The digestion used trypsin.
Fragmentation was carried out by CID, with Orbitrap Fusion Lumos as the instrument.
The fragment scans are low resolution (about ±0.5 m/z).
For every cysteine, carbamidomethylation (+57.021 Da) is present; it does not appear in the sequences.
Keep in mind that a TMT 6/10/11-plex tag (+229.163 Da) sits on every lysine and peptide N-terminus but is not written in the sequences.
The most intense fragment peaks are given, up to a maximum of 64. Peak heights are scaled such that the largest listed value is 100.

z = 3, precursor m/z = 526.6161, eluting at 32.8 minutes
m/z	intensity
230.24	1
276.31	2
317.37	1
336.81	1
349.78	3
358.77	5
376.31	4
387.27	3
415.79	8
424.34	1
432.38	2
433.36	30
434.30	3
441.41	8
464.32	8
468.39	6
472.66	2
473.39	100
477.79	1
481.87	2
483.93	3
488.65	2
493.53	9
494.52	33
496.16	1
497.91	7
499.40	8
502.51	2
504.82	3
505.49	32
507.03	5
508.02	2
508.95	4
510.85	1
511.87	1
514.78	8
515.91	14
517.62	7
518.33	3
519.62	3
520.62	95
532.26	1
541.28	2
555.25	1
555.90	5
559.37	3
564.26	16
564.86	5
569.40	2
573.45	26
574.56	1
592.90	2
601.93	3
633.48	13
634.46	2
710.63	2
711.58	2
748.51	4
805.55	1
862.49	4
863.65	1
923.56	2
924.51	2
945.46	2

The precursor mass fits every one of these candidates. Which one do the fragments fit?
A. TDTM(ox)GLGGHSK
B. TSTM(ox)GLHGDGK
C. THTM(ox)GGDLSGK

It's C: THTM(ox)GGDLSGK.

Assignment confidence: almost certain
Fragment annotation: [(473.39, "b7++"), (505.49, "y8++"), (433.36, "y2"), (573.45, "b9++"), (564.26, "b9-H2O++"), (633.48, "y4"), (415.79, "b6++"), (468.39, "b2"), (555.90, "y9++"), (358.77, "b4++"), (862.49, "y7"), (376.31, "y1"), (748.51, "y5"), (601.93, "b10++"), (434.30, "y2 13C"), (387.27, "b5++"), (569.40, "b3"), (634.46, "y4 13C"), (945.46, "b7"), (805.55, "y6"), (863.65, "y7 13C")]